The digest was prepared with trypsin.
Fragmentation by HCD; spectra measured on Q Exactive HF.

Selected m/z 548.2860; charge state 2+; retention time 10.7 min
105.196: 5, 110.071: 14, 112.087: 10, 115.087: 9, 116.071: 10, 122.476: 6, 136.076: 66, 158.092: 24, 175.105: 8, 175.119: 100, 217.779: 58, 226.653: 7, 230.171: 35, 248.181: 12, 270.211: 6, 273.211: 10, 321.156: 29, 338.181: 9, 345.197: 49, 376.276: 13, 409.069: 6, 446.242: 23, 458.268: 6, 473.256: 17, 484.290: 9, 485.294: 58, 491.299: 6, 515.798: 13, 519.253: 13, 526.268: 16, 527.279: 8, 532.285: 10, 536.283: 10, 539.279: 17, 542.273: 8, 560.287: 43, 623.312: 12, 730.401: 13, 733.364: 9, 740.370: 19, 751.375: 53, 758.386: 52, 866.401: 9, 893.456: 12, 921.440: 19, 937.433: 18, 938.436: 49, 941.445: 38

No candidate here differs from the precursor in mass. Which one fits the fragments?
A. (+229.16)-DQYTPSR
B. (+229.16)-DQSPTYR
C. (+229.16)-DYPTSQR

B
Matching the b and y ions to the spectrum gives 6 for A, 10 for B and 4 for C.

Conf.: good
Peak assignments: 175.119 [y1], 338.181 [y2], 536.283 [y4], 623.312 [y5], 751.375 [y6], 345.197 [b1], 473.256 [b2], 560.287 [b3], 758.386 [b5], 921.440 [b6], 158.092 [y1-NH3], 321.156 [y2-NH3], 519.253 [y4-NH3], 733.364 [y6-H2O], 542.273 [b3-H2O], 740.370 [b5-H2O], 893.456 [a6], 539.279 [precursor-H2O(2+)], 112.087 [imm R-NH3], 136.076 [imm Y], 230.171 [whole tag]